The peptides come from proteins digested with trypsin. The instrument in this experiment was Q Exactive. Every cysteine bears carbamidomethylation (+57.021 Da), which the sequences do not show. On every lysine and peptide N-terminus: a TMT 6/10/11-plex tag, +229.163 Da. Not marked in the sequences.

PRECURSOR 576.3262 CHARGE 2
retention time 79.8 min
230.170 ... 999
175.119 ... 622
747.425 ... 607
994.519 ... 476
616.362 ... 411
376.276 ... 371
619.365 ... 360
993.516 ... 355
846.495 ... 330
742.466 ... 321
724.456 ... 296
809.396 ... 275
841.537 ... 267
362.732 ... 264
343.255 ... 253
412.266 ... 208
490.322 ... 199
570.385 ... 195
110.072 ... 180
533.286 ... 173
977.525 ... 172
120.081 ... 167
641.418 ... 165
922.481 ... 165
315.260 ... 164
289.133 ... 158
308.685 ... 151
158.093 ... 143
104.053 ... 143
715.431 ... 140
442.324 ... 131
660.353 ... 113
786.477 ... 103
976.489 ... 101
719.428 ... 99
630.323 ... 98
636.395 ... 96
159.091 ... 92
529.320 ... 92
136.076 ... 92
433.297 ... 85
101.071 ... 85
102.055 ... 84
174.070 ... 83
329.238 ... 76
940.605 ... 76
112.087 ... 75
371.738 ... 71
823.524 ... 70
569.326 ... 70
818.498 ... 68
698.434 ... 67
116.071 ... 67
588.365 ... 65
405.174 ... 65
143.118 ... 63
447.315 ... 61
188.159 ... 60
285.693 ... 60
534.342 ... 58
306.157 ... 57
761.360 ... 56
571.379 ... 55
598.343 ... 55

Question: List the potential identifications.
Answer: LFEQVMR [98%]

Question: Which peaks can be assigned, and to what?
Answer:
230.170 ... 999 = whole tag
175.119 ... 622 = y1
747.425 ... 607 = b4
994.519 ... 476 = unknown
616.362 ... 411 = unknown
376.276 ... 371 = unknown
619.365 ... 360 = b3
993.516 ... 355 = unknown
846.495 ... 330 = b5
742.466 ... 321 = unknown
724.456 ... 296 = unknown
809.396 ... 275 = y6
841.537 ... 267 = unknown
362.732 ... 264 = unknown
343.255 ... 253 = b1
412.266 ... 208 = unknown
490.322 ... 199 = b2
570.385 ... 195 = unknown
110.072 ... 180 = unknown
533.286 ... 173 = y4
977.525 ... 172 = b6
120.081 ... 167 = immonium F
641.418 ... 165 = unknown
922.481 ... 165 = unknown
315.260 ... 164 = a1
289.133 ... 158 = y2-NH3
308.685 ... 151 = unknown
158.093 ... 143 = y1-NH3
104.053 ... 143 = immonium M
715.431 ... 140 = unknown
442.324 ... 131 = unknown
660.353 ... 113 = unknown
786.477 ... 103 = unknown
976.489 ... 101 = unknown
719.428 ... 99 = a4
630.323 ... 98 = unknown
636.395 ... 96 = unknown
159.091 ... 92 = unknown
529.320 ... 92 = unknown
136.076 ... 92 = unknown
433.297 ... 85 = unknown
101.071 ... 85 = immonium Q
102.055 ... 84 = immonium E
174.070 ... 83 = unknown
329.238 ... 76 = unknown
940.605 ... 76 = unknown
112.087 ... 75 = immonium R-NH3
371.738 ... 71 = unknown
823.524 ... 70 = unknown
569.326 ... 70 = unknown
818.498 ... 68 = a5
698.434 ... 67 = unknown
116.071 ... 67 = unknown
588.365 ... 65 = unknown
405.174 ... 65 = FEQ internal
143.118 ... 63 = unknown
447.315 ... 61 = unknown
188.159 ... 60 = unknown
285.693 ... 60 = unknown
534.342 ... 58 = unknown
306.157 ... 57 = y2
761.360 ... 56 = unknown
571.379 ... 55 = unknown
598.343 ... 55 = unknown

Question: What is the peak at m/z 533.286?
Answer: m/z 533.286 is labelled y4, which refers to the last 4 residues (QVMR), charge 1+.

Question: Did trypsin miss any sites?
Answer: There are none.

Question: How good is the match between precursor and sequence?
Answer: We calculate m/z 576.3259, so the error is +0.6 ppm.